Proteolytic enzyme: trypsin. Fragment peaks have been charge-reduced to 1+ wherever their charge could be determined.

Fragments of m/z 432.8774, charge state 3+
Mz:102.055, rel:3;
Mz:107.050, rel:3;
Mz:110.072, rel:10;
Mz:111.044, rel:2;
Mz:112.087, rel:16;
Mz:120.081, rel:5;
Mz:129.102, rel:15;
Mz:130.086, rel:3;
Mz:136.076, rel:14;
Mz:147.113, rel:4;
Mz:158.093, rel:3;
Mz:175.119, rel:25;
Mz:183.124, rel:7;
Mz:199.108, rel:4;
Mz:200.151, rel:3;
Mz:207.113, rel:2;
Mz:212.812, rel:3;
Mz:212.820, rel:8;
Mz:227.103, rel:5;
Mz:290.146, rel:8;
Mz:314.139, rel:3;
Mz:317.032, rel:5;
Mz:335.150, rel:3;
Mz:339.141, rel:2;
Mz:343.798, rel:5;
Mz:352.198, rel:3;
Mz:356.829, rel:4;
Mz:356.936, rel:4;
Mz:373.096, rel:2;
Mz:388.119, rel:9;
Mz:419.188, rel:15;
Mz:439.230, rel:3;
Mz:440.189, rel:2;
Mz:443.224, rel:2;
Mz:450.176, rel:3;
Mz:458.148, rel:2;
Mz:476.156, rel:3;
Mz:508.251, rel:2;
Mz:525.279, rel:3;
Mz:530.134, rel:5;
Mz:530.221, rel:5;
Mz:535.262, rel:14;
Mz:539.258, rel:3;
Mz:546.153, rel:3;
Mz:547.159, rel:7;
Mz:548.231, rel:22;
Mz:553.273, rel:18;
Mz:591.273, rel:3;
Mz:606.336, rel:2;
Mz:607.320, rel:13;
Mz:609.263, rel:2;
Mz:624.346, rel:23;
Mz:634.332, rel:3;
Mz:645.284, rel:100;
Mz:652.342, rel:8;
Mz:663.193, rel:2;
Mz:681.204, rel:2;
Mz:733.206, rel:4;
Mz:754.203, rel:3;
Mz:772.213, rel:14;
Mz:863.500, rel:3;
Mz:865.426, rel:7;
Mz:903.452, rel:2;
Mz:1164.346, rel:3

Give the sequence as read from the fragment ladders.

Precursor record: m/z 432.8774 | charge 3+ | neutral mass 1295.610 Da.

Starting from water plus a proton (19.018), the y series reads from the C-terminus:
y1 175.119: +156.101 = R
y2 290.146: +115.027 = D
y3 419.188: +129.042 = E
y4 548.231: +129.043 = E
y5 645.284: +97.053 = P
Spacing between the final y ion and MH+: 651.33 = a gap, left open

b ladder, starting at 1.007 for a proton, read from the N-terminus:
b ion 352.198: +351.191 = a gap, left open
b ion 439.230: +87.032 = S
b ion 553.273: +114.043 = N
b ion 652.342: +99.069 = V

These singly charged ions give only part of the sequence: [351.191 Da]SNVPEEDR.

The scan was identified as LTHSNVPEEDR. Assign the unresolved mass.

351.191: LTH, 351.191 by calculation
Whole peptide: calculated 1295.611 Da, measured 1295.610.

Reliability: 99%
Peaks accounted for: 102.055 (E immonium), 110.072 (H immonium), 112.087 (R-17 immonium), 158.093 (y1-17), 175.119 (y1), 199.108 (int PE-28), 227.103 (int PE), 290.146 (y2), 314.139 (y5-18^2), 339.141 (int HSN), 352.198 (b3), 419.188 (y3), 439.230 (b4), 440.189 (int THSN), 525.279 (a5), 530.221 (y4-18), 535.262 (b5-18), 548.231 (y4), 553.273 (b5), 624.346 (a6), 634.332 (b6-18), 645.284 (y5), 652.342 (b6)